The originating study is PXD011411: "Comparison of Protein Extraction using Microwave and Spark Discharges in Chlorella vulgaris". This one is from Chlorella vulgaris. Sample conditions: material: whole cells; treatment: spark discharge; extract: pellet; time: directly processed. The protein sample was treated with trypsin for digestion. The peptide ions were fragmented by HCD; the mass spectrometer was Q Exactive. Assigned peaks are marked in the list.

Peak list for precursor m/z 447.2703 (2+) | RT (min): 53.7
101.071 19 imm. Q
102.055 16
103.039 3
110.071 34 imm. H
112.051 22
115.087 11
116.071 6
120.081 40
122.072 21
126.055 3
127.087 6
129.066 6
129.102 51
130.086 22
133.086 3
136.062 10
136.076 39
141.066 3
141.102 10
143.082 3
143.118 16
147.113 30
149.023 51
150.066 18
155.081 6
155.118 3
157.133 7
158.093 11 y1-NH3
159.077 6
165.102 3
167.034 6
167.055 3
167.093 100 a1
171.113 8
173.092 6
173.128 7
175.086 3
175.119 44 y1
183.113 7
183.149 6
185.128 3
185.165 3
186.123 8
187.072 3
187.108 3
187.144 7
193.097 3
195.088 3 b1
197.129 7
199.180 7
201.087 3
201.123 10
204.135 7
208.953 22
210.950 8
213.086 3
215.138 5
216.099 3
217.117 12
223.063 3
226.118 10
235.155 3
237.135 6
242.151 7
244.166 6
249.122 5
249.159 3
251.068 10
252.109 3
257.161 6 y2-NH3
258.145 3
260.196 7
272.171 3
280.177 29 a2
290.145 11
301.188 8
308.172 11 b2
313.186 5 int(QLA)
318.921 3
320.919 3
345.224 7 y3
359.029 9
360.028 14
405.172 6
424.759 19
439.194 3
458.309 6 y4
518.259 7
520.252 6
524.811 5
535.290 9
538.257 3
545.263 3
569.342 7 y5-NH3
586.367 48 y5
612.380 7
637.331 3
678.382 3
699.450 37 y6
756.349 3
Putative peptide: (+57.02)-HIQLAVR
Est. probability: 0.45
Other candidates: H(+57.02)IQLAVR (confidence 0.45)